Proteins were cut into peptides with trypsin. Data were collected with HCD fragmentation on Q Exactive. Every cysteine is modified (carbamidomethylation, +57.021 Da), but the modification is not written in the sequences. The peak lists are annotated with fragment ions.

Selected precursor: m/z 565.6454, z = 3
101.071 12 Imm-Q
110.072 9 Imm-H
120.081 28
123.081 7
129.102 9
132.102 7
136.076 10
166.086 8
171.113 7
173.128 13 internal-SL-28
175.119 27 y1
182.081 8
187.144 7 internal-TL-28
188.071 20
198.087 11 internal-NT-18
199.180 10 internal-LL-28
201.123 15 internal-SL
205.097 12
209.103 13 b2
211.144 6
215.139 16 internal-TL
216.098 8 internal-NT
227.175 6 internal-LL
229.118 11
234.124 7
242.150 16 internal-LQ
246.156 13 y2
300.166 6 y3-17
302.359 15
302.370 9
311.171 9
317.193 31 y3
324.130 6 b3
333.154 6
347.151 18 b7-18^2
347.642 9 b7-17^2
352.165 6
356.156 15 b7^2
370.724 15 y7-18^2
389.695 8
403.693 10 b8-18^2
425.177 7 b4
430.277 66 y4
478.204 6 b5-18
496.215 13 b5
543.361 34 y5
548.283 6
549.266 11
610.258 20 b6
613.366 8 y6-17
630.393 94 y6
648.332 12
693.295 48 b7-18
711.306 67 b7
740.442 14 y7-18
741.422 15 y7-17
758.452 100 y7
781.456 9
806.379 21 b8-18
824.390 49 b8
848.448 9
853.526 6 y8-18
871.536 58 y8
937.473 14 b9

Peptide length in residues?
The peptide is 16 residues long.

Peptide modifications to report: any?
None to report.

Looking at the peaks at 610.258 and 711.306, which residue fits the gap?
The spacing comes out at 101.048. That corresponds to threonine (T), residue mass 101.048.

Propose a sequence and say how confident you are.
{"AHDTANTLLQSLIAAR": "99%"}

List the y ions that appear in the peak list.
y1, y2, y3, y4, y5, y6, y7 and y8.

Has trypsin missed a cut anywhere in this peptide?
It has none.

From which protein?
Lpg2327 family Dot/Icm T4SS effector (JBJ86_05630, A0AAN5PIP4), residues 184 to 199; the same sequence is also encoded elsewhere (other genes: 4).

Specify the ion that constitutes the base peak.
m/z 758.452 is assigned as y7, that is, the last 7 residues (QSLIAAR), charge 1+.